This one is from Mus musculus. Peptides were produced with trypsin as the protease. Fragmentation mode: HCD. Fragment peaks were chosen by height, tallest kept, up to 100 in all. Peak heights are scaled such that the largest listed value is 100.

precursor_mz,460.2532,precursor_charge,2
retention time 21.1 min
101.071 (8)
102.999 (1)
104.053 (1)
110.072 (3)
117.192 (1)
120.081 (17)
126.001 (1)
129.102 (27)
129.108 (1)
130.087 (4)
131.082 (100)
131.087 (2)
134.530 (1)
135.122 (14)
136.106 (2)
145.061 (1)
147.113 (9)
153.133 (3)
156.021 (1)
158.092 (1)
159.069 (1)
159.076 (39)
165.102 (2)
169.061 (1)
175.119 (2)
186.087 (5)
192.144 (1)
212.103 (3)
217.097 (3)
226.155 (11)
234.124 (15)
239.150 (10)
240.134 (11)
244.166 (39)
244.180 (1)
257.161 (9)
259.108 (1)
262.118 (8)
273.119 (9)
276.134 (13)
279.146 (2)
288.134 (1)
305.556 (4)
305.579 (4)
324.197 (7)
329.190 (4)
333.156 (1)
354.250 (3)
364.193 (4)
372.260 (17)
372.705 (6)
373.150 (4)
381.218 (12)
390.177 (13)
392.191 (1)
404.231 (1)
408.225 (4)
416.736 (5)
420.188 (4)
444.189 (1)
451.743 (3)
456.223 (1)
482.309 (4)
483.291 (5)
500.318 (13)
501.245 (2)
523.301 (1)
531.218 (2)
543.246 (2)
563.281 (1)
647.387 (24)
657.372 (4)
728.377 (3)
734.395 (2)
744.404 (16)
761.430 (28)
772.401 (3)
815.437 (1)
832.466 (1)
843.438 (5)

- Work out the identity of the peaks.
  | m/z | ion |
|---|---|
| 147.113 | y1 |
| 244.166 | y2 |
| 372.260 | y3 |
| 500.318 | y4 |
| 647.387 | y5 |
| 324.197 | y5 2+ |
| 761.430 | y6 |
| 381.218 | y6 2+ |
| 832.466 | y7 |
| 416.736 | y7 2+ |
| 159.076 | b2 |
| 273.119 | b3 |
| 420.188 | b4 |
| 129.102 | y1-H2O |
| 130.087 | y1-NH3 |
| 226.155 | y2-H2O |
| 354.250 | y3-H2O |
| 482.309 | y4-H2O |
| 483.291 | y4-NH3 |
| 744.404 | y6-NH3 |
| 372.705 | y6-NH3 2+ |
| 815.437 | y7-NH3 |
| 408.225 | y7-NH3 2+ |
| 531.218 | b5-NH3 |
| 131.082 | a2 |
| 392.191 | a4 |
| 451.743 | precursor-NH3 2+ |
| 158.092 | internal AN-CO |
| 186.087 | internal AN |
| 234.124 | internal NF-CO |
| 257.161 | internal QK |
| 262.118 | internal NF |
| 276.134 | internal FQ |
| 333.156 | internal ANF |
| 390.177 | internal NFQ |
| 404.231 | internal FQK |
| 101.071 | Q immonium |
| 120.081 | F immonium |

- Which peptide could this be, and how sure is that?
  SANFQKPK
Probability: 0.99

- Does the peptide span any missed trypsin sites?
  Missed cleavages: none.

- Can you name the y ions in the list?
  y1, y2, y3, y4, y5, y6 and y7.

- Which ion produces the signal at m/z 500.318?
  m/z: 500.318 | Ion: y4 | Description: the last 4 residues (QKPK), charge 1+